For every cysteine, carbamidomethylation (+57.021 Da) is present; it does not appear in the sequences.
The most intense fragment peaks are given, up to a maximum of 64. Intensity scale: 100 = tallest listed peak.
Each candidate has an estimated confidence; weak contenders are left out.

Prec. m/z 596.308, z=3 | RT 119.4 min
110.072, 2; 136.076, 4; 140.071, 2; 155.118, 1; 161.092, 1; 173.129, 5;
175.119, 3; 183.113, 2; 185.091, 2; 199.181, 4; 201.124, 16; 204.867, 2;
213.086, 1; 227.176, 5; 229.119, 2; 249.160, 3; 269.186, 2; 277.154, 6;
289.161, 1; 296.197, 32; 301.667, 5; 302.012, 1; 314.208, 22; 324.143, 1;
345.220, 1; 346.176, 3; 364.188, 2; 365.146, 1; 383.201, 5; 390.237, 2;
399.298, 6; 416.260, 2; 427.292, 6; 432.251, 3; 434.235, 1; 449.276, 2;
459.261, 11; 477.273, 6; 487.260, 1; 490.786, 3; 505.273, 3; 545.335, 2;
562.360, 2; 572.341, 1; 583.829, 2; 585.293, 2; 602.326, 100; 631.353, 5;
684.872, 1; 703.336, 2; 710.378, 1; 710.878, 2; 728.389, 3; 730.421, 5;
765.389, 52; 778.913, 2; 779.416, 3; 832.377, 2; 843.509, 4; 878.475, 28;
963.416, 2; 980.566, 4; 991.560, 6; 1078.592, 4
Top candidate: ETTSTTWHIVSQAVAR
Assignment confidence: fairly high, 90%
Molecular formula: C77H123N23O26
Calculated mass: 1785.9010 Da
Intensity explained: 10%
Cleavages seen: 11 of 15
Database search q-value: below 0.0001
Protein: Titin (TTN, Q8WZ42)
Location: 26455-26470
Taxon: Homo sapiens
Neutral mass: 1785.902 Da
Annotation: 175.119 = y(1) +R; 345.220 = y(3) +VA; 416.260 = y(4) +A; 631.353 = y(6) +SQ; 730.421 = y(7) +V; 843.509 = y(8) +I; 980.566 = y(9) +H; 490.786 = y(9)++; 583.829 = y(10)++ +W; 684.872 = y(12)++ +TT; 728.389 = y(13)++ +S; 778.913 = y(14)++ +T; 213.086 = b(2)-H2O; 110.072 = H immonium; 779.416 = y(14)++ iso1
Looks chimeric with: LSILYPATTGR, 2+, precursor 596.34. Ions: 201.124 = b(2); 314.208 = b(3); 427.292 = b(4); 434.235 = y(4); 505.273 = y(5); 602.326 = y(6); 765.389 = y(7); 878.475 = y(8); 991.560 = y(9); 1078.592 = y(10)

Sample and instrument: Sample origin: Homo sapiens. The sample: run type: pooled QC; method: Q Exactive HF-X, label-free data-dependent acquisition, unfractionated. Proteolysis was carried out with trypsin. Note that fragmentation was by HCD.